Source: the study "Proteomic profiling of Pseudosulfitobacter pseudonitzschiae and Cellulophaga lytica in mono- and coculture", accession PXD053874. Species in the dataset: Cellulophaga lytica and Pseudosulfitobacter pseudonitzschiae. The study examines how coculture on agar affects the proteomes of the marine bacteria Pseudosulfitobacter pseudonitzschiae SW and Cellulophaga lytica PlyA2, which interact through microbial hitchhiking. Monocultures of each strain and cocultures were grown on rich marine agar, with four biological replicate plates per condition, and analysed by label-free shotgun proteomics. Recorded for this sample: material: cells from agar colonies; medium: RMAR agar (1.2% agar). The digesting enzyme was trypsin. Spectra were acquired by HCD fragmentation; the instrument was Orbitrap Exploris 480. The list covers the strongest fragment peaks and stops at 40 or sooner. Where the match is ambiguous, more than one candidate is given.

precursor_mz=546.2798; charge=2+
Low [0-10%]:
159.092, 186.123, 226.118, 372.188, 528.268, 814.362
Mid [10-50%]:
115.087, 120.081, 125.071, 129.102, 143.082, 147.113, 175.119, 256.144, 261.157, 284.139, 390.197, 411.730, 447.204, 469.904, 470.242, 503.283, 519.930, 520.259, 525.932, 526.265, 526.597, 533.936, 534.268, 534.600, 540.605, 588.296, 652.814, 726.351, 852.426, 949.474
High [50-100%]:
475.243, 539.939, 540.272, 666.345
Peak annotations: 115.09 a2, 125.07 b2-18, 129.10 y1-18, 143.08 b2, 147.11 y1, 159.09 W immonium, 261.16 y2, 372.19 y3-18, 390.20 y3, 447.20 internal PWY, 475.24 y7^2, 503.28 y4, 666.35 y5, 852.43 y6, 949.47 y7
Ranked matches:
  AAPWYIENK 0.99
Elemental formula: C52H74N12O14
Error: +0.3 ppm
Explained intensity: 40%
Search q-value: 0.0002